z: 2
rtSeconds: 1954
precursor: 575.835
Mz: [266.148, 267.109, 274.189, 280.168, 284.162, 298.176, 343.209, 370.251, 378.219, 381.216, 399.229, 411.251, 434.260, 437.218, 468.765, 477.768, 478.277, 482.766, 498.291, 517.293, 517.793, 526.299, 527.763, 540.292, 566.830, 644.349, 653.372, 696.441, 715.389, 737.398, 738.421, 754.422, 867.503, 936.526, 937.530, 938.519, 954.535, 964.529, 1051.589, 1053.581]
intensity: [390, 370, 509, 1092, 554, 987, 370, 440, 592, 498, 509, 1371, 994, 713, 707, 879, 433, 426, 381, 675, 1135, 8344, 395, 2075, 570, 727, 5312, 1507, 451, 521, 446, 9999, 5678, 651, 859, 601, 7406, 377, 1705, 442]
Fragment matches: y(2) +VR 274.189 | y(3) +H 411.251 | y(4) +E 540.292 | y(5) +I 653.372 | y(6) +T 754.422 | y(7) +L 867.503 | y(7)++ 434.260 | y(8) +S 954.535 | y(8)++ 477.768 | y(9) +P 1051.589 | y(9)++ 526.299 | b(3) +VPS 284.162 | b(5) +LT 498.291 | y(6)-NH3 737.398 | y(8)-H2O 936.526 | y(8)-H2O++ 468.765 | y(9)-H2O++ 517.293 | y(9)-NH3++ 517.793 | b(3)-H2O 266.148 | parent-H2O++ 566.830 | int(EH) 267.109 | int(PSL-H2O) 280.168 | int(PSL) 298.176
Shortlist:
1) VPSLTIEHVR (99%)
Calculated monoisotopic mass: 1149.6506 Da
Explained intensity: 84%
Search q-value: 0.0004

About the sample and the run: Sample origin: Adineta vaga. Conditions of this sample: material: whole animal soluble protein extract. Enzyme: trypsin. Tandem mass spectra were obtained on timsTOF Pro.